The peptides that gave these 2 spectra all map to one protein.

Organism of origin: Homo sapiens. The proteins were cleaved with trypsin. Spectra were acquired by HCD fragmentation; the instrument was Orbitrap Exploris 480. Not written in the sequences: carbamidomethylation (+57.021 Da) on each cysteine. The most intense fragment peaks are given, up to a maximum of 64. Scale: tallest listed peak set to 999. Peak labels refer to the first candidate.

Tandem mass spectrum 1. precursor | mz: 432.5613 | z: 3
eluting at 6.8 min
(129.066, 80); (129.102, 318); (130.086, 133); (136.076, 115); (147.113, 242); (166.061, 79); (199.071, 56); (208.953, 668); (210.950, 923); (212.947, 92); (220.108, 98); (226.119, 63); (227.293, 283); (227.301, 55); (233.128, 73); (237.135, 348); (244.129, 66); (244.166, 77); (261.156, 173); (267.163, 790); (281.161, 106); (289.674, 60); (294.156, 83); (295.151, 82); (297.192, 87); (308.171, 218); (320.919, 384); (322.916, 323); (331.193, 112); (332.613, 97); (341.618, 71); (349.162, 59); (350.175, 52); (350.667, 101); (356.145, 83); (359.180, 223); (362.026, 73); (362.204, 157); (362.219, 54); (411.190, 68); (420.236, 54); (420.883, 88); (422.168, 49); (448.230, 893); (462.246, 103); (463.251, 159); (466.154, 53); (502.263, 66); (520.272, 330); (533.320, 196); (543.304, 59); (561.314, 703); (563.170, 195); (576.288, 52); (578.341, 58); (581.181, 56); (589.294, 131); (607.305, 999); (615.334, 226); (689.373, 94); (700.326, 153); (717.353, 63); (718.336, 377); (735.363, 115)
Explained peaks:
129.102	y_1-H2O
130.086	y_1-NH3
147.113	y_1
237.135	b_2
244.129	y_2-NH3
261.156	y_2
281.161	b_6++
294.156	b_3
295.151	y_6-H2O++
349.162	int(HGPG)
359.180	y_7-H2O++
362.204	y_3
420.236	a_5
448.230	b_5
463.251	y_4
502.263	y_5-H2O
520.272	y_5
533.320	a_6
543.304	b_6-H2O
561.314	b_6
589.294	y_6-H2O
607.305	y_6
689.373	b_7
717.353	y_7-H2O
718.336	y_7-NH3
735.363	y_7
What it could be:
* VHGPGIQSGTTNK - 99%

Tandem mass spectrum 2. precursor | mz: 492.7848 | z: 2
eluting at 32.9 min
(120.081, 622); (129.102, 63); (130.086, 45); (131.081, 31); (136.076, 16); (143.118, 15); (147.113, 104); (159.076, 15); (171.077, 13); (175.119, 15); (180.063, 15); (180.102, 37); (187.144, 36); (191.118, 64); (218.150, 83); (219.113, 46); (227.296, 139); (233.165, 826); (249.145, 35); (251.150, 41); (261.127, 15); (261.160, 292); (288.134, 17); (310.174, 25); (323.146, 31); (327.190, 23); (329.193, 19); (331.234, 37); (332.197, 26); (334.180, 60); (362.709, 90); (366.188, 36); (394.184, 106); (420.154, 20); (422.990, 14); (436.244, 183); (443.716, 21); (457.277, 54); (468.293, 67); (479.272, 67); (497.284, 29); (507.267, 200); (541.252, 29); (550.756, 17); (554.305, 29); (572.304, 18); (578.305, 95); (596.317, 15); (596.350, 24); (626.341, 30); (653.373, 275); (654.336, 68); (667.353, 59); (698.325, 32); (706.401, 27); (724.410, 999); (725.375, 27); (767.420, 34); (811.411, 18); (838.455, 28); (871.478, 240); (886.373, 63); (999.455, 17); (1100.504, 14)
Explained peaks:
120.081	imm F
129.102	y_1-H2O
130.086	y_1-NH3
147.113	y_1
191.118	int(FA-CO)
218.150	y_2
219.113	int(FA)
233.165	a_2
251.150	int(HI)
261.160	b_2
323.146	int(GQH)
327.190	y_6++
331.234	y_3
332.197	b_3
362.709	y_7++
394.184	int(AGQH)
436.244	y_8++
468.293	y_4
596.350	y_5
626.341	a_6
653.373	y_6
654.336	b_6
724.410	y_7
767.420	b_7
838.455	b_8
871.478	y_8
What it could be:
* LFAGQHIAK - 99%

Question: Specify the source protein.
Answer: Filamin-A (FLNA, P21333).